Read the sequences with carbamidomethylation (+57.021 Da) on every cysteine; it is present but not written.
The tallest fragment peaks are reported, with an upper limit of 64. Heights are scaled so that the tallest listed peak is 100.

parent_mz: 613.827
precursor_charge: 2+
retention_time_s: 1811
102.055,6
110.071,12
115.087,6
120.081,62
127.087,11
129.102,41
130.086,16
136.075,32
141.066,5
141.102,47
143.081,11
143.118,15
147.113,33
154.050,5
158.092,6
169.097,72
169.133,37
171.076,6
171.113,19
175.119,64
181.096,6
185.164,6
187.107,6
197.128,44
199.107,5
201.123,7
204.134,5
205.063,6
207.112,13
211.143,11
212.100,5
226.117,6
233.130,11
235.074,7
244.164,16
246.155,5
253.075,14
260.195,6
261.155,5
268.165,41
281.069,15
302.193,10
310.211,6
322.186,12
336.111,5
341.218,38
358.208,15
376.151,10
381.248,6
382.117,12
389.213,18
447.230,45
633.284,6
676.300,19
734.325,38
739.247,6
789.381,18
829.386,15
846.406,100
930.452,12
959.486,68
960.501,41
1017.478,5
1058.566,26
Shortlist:
1. APVIGLNDSGGAR (confidence 99%)
Calculated mass: 1225.6415 Da | Cleavages seen: 8 of 12 | Taxon: Phaeodactylum tricornutum | Observed mass: 1225.639 Da | Residues whose order the peaks leave open: A1-P2, N7-D8, S9-G11
Fragment assignments:
- a2, 141.10
- internal IG-CO, 143.12
- y1-NH3, 158.09
- b2, 169.10
- internal PV-CO, 169.13
- internal IG, 171.11
- y1, 175.12
- internal PV, 197.13
- y2, 246.16
- b3, 268.17
- internal PVI, 310.21
- b4, 381.25
- y5, 447.23
- y7, 676.30
- y8, 789.38
- y9-NH3, 829.39
- y9, 846.41
- y10, 959.49
- y11, 1058.57

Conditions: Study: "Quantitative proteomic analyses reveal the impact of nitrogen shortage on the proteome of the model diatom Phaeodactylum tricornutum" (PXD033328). Organism of origin: Phaeodactylum tricornutum. The sample: strain: Pt1 CCMP2561; material: cells; time: 7 days. Protease for the digest: trypsin. Spectra were recorded on Q Exactive HF using HCD fragmentation.